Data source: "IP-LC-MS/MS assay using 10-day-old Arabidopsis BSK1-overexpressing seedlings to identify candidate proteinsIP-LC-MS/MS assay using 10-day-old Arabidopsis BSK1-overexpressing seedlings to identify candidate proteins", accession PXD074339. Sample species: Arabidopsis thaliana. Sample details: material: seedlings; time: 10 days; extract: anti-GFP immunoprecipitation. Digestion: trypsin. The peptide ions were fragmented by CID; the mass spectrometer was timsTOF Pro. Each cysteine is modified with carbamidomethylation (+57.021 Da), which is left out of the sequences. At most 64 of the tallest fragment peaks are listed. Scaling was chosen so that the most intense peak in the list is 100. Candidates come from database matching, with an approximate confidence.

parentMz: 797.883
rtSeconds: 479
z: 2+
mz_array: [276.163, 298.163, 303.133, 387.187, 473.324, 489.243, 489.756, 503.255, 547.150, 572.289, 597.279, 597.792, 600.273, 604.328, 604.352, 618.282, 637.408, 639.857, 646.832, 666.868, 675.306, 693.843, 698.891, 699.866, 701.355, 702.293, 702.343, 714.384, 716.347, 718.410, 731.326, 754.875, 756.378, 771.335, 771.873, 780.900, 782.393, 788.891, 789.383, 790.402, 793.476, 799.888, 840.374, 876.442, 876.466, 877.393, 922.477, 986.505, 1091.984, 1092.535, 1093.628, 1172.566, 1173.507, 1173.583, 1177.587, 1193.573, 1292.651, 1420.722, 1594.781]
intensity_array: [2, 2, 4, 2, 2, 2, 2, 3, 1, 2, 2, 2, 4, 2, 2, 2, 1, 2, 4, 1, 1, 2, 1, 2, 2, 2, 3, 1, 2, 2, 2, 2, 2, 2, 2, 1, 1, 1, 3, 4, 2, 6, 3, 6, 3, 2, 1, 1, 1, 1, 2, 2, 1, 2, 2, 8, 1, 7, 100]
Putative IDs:
* SSQVTDTSANKAEEK [high, 99%]
Molecular formula: C63H107N19O29
Theoretical neutral mass: 1593.7482 Da
Precursor neutral mass: 1593.751 Da
Stretches of unproven order: S8-A9, K11-E13, E14-K15
Peak assignments:
y2	276.16
y5	604.33
y8	876.44
y9²⁺	489.24
y10	1092.54
y11	1193.57
y11²⁺	597.28
y12	1292.65
y12²⁺	646.83
y13	1420.72
b3	303.13
b5	503.26
b6	618.28
b9	877.39
y3-H2O	387.19
y6-NH3	701.36
y13-NH3²⁺	702.34
b6-H2O	600.27
b7-NH3	702.29
b12-H2O	1172.57
parent-H2O²⁺	788.89
parent-NH3²⁺	789.38
parent	1594.78